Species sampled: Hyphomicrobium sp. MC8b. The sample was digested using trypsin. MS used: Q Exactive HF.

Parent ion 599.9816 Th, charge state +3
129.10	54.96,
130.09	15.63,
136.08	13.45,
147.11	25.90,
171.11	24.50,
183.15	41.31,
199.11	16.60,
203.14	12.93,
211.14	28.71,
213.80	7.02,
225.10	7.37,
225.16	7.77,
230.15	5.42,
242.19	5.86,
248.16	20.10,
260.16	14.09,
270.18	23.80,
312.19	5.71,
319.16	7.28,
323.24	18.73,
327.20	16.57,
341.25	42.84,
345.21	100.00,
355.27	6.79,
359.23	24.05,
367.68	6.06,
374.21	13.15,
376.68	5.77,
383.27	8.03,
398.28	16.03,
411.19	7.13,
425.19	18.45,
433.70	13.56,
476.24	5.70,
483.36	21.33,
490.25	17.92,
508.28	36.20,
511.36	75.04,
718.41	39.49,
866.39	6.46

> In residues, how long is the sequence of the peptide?
15 residues.

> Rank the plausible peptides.
HKSHFDNLTPLYPTK
How sure: 99%

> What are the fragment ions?
129.10 y1-H2O | 130.09 y1-NH3 | 136.08 immonium Y | 147.11 y1 | 171.11 int. TP-CO | 183.15 int. PL-CO | 199.11 int. TP | 211.14 int. PL | 225.10 int. SH | 230.15 y2-H2O | 248.16 y2 | 312.19 int. LTP | 319.16 b5^2+ | 327.20 y3-H2O | 345.21 y3 | 367.68 b6-H2O^2+ | 374.21 int. PLY | 376.68 b6^2+ | 425.19 b7-NH3^2+ | 433.70 b7^2+ | 490.25 b4 | 508.28 y4 | 718.41 y6 | 866.39 b7

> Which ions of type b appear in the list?
b4, b5, b6 and b7.

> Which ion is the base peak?
Peak m/z 345.21 -> y3: the last 3 residues (PTK), charge 1+.

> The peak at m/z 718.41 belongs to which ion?
m/z: 718.41 | Ion: y6 | Description: the last 6 residues (PLYPTK), charge 1+